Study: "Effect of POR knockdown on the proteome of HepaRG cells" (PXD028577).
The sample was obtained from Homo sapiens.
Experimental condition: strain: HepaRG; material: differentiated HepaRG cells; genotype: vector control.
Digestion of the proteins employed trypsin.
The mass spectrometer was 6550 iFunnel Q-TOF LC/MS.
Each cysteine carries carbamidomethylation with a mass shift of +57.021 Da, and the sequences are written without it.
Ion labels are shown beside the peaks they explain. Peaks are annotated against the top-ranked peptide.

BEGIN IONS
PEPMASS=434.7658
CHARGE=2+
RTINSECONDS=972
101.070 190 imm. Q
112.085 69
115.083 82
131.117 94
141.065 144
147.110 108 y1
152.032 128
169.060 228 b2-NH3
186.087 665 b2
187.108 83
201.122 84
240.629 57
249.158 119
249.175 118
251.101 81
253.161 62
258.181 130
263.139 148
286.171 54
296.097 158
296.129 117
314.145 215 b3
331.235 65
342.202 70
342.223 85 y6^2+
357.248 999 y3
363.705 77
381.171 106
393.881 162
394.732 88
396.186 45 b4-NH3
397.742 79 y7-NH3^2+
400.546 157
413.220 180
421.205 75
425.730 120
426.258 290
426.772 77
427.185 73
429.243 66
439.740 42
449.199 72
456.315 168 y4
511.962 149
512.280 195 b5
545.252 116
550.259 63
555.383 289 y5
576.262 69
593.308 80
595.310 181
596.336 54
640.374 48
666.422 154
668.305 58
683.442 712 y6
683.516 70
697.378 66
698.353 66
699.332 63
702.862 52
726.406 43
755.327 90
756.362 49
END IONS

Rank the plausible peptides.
{"GQQVVPLK": 0.99}

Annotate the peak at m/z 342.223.
That peak, m/z 342.223, is y6^2+: the last 6 residues (QVVPLK), charge 2+.